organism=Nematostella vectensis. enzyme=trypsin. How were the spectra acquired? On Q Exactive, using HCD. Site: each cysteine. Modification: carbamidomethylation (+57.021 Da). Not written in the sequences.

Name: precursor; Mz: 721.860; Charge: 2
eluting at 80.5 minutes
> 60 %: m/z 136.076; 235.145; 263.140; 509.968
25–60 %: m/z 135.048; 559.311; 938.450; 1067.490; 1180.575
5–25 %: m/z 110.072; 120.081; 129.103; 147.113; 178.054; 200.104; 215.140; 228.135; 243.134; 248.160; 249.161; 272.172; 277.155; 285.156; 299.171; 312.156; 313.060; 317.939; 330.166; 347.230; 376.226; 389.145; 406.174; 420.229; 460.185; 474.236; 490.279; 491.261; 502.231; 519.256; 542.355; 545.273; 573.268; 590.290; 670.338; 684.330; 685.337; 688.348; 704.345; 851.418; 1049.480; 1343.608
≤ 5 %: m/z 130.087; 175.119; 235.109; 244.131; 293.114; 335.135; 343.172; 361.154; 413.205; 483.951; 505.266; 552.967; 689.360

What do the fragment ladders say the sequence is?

The neutral mass of the precursor (m/z 721.860, 2+) is 1441.705 Da.

For the y series, read from the C-terminus and start from water plus a proton (19.018):
y1 147.113: +128.095 = K
y2 248.160: +101.047 = T
y3 347.230: +99.070 = V
y5 559.311: +212.081 = tentatively D + P, order unknown
y6 688.348: +129.037 = E
y7 851.418: +163.070 = Y
y8 938.450: +87.032 = S
y9 1067.490: +129.040 = E
y10 1180.575: +113.085 = L/I
Between the last y ion and the whole peptide (MH+): 262.14 = tentatively V + Y, order unknown

From a start of one proton (1.007), the b ions read from the N-terminal end:
b2 263.140: +262.133 = tentatively V + Y, order unknown
b3 376.226: +113.086 = L/I
b4 505.266: +129.040 = E

These singly charged ions give only part of the sequence: {262.133}LESYE{212.081}VTK. Any L could be I.

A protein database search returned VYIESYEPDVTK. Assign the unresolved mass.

The gap of 262.133 is VY, calculated 262.132.
The gap of 212.081 is PD, calculated 212.080.
Calculated mass 1441.698 Da; observed 1441.705 Da.

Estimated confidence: 0.99
Annotation: 147.11: y1, 248.16: y2, 347.23: y3, 559.31: y5, 688.35: y6, 851.42: y7, 938.45: y8, 1067.49: y9, 1180.58: y10, 263.14: b2, 376.23: b3, 505.27: b4, 129.10: y1-H2O, 130.09: y1-NH3, 670.34: y6-H2O, 1049.48: y9-H2O, 235.15: a2, 215.14: internal IE-CO, 243.13: internal IE, 249.16: internal YI-CO, 277.16: internal YI, 293.11: internal YE, 312.16: internal PDV, 330.17: internal IES, 413.21: internal PDVT, 136.08: imm. Y